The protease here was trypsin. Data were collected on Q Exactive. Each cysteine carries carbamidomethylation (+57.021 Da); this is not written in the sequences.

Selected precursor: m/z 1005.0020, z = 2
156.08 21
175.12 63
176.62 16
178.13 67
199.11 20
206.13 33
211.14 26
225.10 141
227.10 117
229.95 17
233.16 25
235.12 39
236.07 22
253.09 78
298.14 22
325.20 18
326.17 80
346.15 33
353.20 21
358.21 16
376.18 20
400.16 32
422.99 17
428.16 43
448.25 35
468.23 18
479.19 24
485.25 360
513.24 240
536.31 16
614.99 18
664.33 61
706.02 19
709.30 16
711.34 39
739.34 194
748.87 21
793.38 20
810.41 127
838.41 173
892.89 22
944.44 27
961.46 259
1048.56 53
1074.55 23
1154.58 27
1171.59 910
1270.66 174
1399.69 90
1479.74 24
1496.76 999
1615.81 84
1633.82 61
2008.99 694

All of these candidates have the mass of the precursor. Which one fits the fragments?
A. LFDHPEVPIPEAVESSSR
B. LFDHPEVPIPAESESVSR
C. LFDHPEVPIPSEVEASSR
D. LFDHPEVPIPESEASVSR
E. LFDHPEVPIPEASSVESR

Answer: B, LFDHPEVPIPAESESVSR.

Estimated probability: 99%
Annotated peaks: y1+ 175.12, int. PE-CO 199.11, int. PI 211.14, int. DH-CO 225.10, int. PE 227.10, a2+ 233.16, int. HP 235.12, int. DH 253.09, int. PAE 298.14, int. PEV 326.17, b3+ 376.18, int. FDH 400.16, y4+ 448.25, int. DHPE 479.19, a4+ 485.25, b4+ 513.24, int. PEVPI 536.31, y6+ 664.33, a6+ 711.34, b6+ 739.34, y14++ 748.87, y7+ 793.38, a7+ 810.41, b7+ 838.41, y9-NH3+ 944.44, y9+ 961.46, b9+ 1048.56, y10+ 1074.55, y11-NH3+ 1154.58, y11+ 1171.59, y12+ 1270.66, y13+ 1399.69, y14-NH3+ 1479.74, y14+ 1496.76, y15-H2O+ 1615.81, y15+ 1633.82, precursor+ 2008.99